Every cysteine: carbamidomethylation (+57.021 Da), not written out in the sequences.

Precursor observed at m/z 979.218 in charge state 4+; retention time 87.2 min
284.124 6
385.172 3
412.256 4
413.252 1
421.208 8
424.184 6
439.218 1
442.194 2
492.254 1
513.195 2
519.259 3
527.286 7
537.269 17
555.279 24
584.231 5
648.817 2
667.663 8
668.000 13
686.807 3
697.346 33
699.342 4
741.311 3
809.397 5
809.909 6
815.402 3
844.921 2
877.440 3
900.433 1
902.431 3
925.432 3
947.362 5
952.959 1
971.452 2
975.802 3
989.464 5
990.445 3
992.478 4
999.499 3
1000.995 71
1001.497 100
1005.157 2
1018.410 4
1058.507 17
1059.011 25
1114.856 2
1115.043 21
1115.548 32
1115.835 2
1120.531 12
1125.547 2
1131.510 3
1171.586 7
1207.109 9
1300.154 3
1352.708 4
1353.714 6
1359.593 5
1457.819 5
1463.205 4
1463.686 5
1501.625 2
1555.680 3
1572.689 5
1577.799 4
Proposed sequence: TGPEGLPYSSPDNGEAILDPSQAPRPFNEPCKYPGR
Conf.: good
Next best: -
Chemical formula: C171H257N47O57S; Calculated mass: 3912.8377 Da; Explained intensity: 78%; Cleavages seen: 17 of 35; Source protein: Zinc finger protein 746 (ZNF746, Q6NUN9); Position in protein: 395-430
What each peak is: int GPE 284.124 | b4 385.172 | b5-H2O 424.184 | y7²⁺ 439.218 | b5 442.194 | y4 492.254 | int PDNGE 513.195 | a6 527.286 | b6-H2O 537.269 | b6 555.279 | int PDNGEA 584.231 | y17³⁺ 667.663 | y17³⁺ 13C 668.000 | y13²⁺ 809.397 | b8 815.402 | y14²⁺ 844.921 | y7 877.440 | y15-NH3²⁺ 900.433 | b9 902.431 | b10-H2O 971.452 | y26³⁺ 975.802 | b10 989.464 | y17-NH3²⁺ 992.478 | y17²⁺ 1000.995 | y17²⁺ 13C 1001.497 | y18²⁺ 1058.507 | y18²⁺ 13C 1059.011 | y19²⁺ 1115.043 | y19²⁺ 13C 1115.548 | y9 1120.531 | y20²⁺ 1171.586 | y21²⁺ 1207.109 | y23²⁺ 1300.154 | y26²⁺ 1463.205 | b15 1501.625 | b16-NH3 1555.680 | b16 1572.689

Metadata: In terms of species, the sample is from Homo sapiens. Enzyme: trypsin. The method of fragmentation was HCD.